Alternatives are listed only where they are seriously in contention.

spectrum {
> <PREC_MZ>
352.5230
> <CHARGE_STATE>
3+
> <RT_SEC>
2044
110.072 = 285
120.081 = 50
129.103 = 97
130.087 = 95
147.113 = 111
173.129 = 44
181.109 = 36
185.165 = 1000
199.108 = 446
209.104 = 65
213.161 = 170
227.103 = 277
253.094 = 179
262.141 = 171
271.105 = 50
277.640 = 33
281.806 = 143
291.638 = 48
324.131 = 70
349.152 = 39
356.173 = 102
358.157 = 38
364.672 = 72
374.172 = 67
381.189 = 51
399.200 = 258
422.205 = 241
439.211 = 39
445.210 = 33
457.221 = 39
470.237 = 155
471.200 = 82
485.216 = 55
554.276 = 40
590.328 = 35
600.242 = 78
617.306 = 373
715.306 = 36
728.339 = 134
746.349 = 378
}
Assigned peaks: 147.113 [y1], 262.141 [y2], 399.200 [y3], 470.237 [y4], 617.306 [y5], 746.349 [y6], 422.205 [y7^2], 281.806 [y7^3], 213.161 [b2], 129.103 [y1-H2O], 130.087 [y1-NH3], 381.189 [y3-H2O], 728.339 [y6-H2O], 364.672 [y6-H2O^2], 185.165 [a2], 181.109 [int AH-CO], 199.108 [int PE-CO], 209.104 [int AH], 227.103 [int PE], 253.094 [int HD], 324.131 [int AHD], 356.173 [int FAH], 374.172 [int PEF], 445.210 [int PEFA], 471.200 [int FAHD], 485.216 [int EFAH], 110.072 [immonium H], 120.081 [immonium F]
Shortlist: {"LVPEFAHDK": "99%"}
Formula: C49H74N12O14
Mass error: +2.3 ppm
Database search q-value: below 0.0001
Observed mass: 1054.547 Da

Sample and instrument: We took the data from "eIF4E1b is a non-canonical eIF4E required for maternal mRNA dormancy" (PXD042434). Species sampled: Danio rerio. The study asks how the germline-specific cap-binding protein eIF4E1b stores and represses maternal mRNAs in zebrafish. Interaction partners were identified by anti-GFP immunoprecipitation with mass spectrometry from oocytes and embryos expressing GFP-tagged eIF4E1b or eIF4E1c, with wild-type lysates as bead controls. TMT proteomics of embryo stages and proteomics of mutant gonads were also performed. Anti-GFP agarose immunoprecipitation from oocyte or embryo lysates, on-bead tryptic digestion; nanoLC (PepMap C18, 120 min gradient) on Orbitrap Exploris 480 or Orbitrap Eclipse with FAIMS, data-dependent acquisition. Digested with trypsin. Precursors were fragmented using HCD.